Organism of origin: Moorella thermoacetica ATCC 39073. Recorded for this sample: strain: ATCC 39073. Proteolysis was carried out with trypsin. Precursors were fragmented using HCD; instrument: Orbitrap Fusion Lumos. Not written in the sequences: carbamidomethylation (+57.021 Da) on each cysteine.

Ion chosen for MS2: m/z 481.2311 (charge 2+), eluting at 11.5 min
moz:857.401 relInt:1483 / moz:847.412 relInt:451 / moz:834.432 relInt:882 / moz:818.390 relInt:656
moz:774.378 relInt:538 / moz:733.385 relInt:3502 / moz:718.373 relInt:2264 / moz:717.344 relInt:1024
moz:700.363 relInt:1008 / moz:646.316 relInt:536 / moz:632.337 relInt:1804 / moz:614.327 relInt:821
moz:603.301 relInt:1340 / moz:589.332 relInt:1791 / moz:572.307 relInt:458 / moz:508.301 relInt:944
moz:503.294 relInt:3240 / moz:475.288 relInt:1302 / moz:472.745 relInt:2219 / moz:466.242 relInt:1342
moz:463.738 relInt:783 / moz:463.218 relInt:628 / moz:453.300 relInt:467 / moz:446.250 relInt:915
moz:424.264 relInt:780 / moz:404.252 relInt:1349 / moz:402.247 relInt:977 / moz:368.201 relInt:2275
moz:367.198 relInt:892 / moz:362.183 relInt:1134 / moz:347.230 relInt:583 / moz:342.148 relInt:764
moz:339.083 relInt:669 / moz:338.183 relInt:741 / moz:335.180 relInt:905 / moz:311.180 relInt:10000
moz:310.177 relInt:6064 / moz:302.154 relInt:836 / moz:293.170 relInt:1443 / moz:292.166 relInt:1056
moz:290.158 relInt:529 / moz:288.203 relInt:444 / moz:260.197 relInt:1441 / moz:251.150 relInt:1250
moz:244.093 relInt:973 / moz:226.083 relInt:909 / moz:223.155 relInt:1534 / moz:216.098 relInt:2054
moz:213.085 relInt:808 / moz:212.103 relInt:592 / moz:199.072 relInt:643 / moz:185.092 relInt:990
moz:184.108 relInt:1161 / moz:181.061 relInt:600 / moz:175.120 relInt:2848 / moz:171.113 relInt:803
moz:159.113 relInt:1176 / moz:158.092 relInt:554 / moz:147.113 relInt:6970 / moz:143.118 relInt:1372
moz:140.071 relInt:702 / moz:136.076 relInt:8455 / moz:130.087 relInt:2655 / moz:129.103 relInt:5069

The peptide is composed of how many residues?
Residue count: 9.

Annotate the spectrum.
y1 at 147.113 | y2 at 260.197 | y3 at 347.230 | y4 at 404.252 | y5 at 475.288 | y6 at 589.332 | y7 at 718.373 | y8 at 847.412 | b2 at 244.093 | y1-H2O at 129.103 | y1-NH3 at 130.087 | y6-NH3 at 572.307 | y7-H2O at 700.363 | b2-H2O at 226.083 | a2 at 216.098

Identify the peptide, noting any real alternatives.
NEENAGSLK (prob. 90%)
Probable co-eluting peptide: QTTETNIR [z=2] - y1 at 175.120 | y2 at 288.203 | y3 at 402.247 | y4 at 503.294 | y5 at 632.337 | y6 at 733.385 | y7 at 834.432